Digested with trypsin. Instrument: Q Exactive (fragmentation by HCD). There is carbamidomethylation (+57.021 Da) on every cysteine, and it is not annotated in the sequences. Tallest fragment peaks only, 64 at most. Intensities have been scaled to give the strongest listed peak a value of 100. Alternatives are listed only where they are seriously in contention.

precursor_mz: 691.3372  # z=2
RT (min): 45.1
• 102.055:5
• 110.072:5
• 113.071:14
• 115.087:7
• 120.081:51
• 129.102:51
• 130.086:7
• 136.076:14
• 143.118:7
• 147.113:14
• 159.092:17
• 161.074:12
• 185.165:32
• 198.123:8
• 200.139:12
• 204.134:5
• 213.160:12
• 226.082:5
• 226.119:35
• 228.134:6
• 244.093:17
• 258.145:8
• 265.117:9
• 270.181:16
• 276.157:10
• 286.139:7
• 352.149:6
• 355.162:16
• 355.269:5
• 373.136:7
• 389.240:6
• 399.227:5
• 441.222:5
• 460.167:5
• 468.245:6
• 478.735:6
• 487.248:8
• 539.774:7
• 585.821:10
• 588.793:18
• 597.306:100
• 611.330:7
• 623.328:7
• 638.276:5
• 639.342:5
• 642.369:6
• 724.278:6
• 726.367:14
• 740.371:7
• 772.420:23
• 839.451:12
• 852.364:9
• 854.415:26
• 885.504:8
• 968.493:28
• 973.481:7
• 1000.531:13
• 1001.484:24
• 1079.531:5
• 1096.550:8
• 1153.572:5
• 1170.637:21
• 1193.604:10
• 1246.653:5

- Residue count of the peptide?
  The peptide has 12 residues.

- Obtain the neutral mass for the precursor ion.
  1380.660 Da, from (m/z − 1.00728) × 2.

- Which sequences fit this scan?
  GMPQELSSYIEK
Probability: 99%

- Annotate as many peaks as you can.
  102.055 (immonium E), 129.102 (y1-H2O), 130.086 (y1-NH3), 136.076 (immonium Y), 147.113 (y1), 161.074 (a2), 258.145 (y2-H2O), 276.157 (y2), 355.162 (internal-PQE), 389.240 (y3), 468.245 (internal-PQEL), 539.774 (y9-H2O^2+), 588.793 (y10-NH3^2+), 597.306 (y10^2+), 726.367 (y6), 839.451 (y7), 968.493 (y8), 1079.531 (y9-NH3), 1096.550 (y9), 1193.604 (y10)

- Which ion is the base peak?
  m/z: 597.306 | Ion: y10^2+ | Description: the last 10 residues (PQELSSYIEK), charge 2+

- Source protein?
  Uncharacterized protein (PSYICH_LOCUS640, A0A9P0CCU9), residues 208 to 219.

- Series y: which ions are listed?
  y1, y2, y3, y6, y7, y8, y9 and y10.